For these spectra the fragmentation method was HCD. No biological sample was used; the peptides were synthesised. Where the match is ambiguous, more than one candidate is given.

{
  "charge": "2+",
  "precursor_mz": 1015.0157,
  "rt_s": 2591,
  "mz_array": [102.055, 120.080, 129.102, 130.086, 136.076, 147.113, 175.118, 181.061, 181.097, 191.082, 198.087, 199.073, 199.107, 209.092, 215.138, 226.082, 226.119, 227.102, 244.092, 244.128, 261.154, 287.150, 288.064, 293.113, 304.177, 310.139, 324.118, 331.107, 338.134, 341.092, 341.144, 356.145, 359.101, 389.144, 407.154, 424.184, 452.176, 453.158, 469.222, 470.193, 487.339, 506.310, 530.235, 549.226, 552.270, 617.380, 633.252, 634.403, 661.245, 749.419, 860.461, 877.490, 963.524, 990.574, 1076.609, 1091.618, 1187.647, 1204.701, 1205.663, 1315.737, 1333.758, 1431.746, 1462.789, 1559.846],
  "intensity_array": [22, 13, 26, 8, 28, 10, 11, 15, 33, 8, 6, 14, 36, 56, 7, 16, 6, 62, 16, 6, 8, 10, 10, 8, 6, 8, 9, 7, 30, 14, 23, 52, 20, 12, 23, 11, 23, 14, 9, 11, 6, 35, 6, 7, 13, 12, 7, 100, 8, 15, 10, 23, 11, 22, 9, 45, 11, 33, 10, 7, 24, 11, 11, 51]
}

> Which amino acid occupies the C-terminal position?
Lysine, K.

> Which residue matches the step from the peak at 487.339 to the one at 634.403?
Difference 147.064, in line with phenylalanine (F) (residue mass 147.068).

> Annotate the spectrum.
147.11 = y_1 +K | 487.34 = y_4 +RLA | 634.40 = y_5 +F | 877.49 = y_7 +QD | 990.57 = y_8 +I | 1091.62 = y_9 +T | 1204.70 = y_10 +L | 1333.76 = y_11 +E | 1462.79 = y_12 +E | 1559.85 = y_13 +P | 227.10 = b_2 +EP | 356.15 = b_3 +E | 470.19 = b_4 +N | 129.10 = y_1-18 | 130.09 = y_1-17 | 617.38 = y_5-17 | 860.46 = y_7-17 | 1315.74 = y_11-18 | 209.09 = b_2-18 | 338.13 = b_3-18 | 452.18 = b_4-18 | 453.16 = b_4-17 | 549.23 = b_5-18 | 102.06 = a_1 | 199.11 = a_2 | 215.14 = LT internal | 226.08 = EN-18 internal | 244.09 = EN internal | 304.18 = FR internal | 341.14 = PEN internal | 120.08 = imm. F

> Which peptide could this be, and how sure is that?
EPENPEELTIQDFRLAK 99%

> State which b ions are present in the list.
b2, b3 and b4.

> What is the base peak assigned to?
The signal at m/z 634.403 corresponds to y_5, namely the last 5 residues (FRLAK), charge 1+.

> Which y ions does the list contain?
y1, y4, y5, y7, y8, y9, y10, y11, y12 and y13.